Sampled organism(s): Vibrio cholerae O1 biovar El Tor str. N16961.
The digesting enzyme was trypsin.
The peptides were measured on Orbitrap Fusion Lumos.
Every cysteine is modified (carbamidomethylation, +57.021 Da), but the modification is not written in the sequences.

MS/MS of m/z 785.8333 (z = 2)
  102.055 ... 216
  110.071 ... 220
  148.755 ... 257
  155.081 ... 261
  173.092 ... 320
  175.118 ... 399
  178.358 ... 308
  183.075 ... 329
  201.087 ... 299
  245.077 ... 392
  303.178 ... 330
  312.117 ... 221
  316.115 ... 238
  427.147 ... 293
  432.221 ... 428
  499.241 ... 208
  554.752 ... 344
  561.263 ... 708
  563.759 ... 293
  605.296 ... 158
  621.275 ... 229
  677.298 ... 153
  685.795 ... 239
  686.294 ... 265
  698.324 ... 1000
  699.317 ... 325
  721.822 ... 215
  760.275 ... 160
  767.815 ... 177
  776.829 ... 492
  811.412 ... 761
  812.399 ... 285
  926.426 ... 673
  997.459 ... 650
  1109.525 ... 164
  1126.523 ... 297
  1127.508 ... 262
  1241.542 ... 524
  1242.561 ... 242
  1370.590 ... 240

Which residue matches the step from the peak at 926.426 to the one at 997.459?
Peak-to-peak difference 71.033; matches alanine (A), residue mass 71.037.

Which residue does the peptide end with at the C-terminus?
Arginine, R.

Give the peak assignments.
a1 at 102.055, H immonium at 110.071, a2 at 173.092, y1 at 175.118, b2-H2O at 183.075, b2 at 201.087, int. ED at 245.077, y3 at 303.178, b3-H2O at 312.117, int. AED at 316.115, b4-H2O at 427.147, y4 at 432.221, y9++ at 499.241, y10-H2O++ at 554.752, y5 at 561.263, y10++ at 563.759, y11++ at 621.275, y12++ at 685.795, y12++ isotope at 686.294, y6 at 698.324, b7 at 760.275, prec-H2O++ at 776.829, y7 at 811.412, y8 at 926.426, y9 at 997.459, y10 at 1126.523, y11 at 1241.542, y12 at 1370.590

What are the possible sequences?
- EAEDEADLHEEGAR - high

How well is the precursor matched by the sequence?
The theoretical m/z is 785.8344, which gives an error of -1.4 ppm.

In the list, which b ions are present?
b2 and b7.